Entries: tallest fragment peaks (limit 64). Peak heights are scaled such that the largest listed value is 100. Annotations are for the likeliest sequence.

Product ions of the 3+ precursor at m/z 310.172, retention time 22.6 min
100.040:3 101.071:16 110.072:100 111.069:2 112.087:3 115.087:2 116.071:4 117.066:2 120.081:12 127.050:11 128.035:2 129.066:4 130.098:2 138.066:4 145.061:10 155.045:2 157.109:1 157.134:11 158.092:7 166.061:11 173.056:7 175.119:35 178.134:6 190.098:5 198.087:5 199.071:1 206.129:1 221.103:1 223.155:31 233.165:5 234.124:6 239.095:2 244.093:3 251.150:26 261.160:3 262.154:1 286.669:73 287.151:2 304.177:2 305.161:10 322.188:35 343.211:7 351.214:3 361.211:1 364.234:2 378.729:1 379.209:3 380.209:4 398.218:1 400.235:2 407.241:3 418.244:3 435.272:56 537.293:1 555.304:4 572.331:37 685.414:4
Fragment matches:
175.12: y1
572.33: y5
286.67: y5++
685.41: y6
343.21: y6++
244.09: b3
157.11: y1-H2O
158.09: y1-NH3
555.30: y5-NH3
398.22: internal PGSR
112.09: R-NH3 immonium
Sequences that fit:
- GGELPGSRR 0.80
Neutral mass: 927.494 Da

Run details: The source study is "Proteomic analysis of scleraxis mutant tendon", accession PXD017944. Organism: Mus musculus. Sample conditions: material: plantaris tendon; genotype: wild type; treatment: mechanical overload; time: 14 days overload; extract: 4 M guanidine-HCl soluble fraction. The proteins were cleaved with trypsin. Instrument used: Q Exactive.